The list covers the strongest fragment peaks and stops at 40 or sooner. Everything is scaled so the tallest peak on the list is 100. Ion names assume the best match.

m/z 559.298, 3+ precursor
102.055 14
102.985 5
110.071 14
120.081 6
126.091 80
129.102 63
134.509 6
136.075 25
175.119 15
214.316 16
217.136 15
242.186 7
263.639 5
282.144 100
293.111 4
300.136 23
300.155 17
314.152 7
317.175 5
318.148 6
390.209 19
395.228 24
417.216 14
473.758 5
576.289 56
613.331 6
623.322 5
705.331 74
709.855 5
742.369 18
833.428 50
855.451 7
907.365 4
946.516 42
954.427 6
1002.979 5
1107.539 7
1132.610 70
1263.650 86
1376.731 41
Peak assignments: 102.055 a1; 126.091 K(ac)-NH3 immonium; 175.119 y1; 242.186 internal-IK; 263.639 b4-H2O^2; 282.144 b2-H2O; 300.136 internal-MSV-H2O; 300.155 b2; 318.148 internal-MSV; 390.209 y4; 395.228 b3-H2O; 417.216 y7^2; 473.758 y8^2; 576.289 y5; 623.322 y11-H2O^2; 705.331 y6; 833.428 y7; 946.516 y8; 1132.610 y10; 1263.650 y11; 1376.731 y12
Suggested sequence: EK(+42.01)IMSVIKEWGTGR
Conf.: confident
Theoretical neutral mass: 1674.8763 Da
Share of listed intensity explained: 77%
Bonds covered: 9 of 13
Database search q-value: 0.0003
From protein: Sarcoplasmic/endoplasmic reticulum calcium ATPase 1 (Atp2a1, Q8R429)
Taxon: Mus musculus
Neutral mass: 1674.872 Da

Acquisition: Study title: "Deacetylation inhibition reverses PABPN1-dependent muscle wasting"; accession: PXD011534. Source species: Mus musculus. Experimental condition: genotype: PABPN1 knockdown (shRNA); extract: acetyl-lysine peptide enrichment. The proteins had been digested by trypsin. The mass spectrometer was Q Exactive.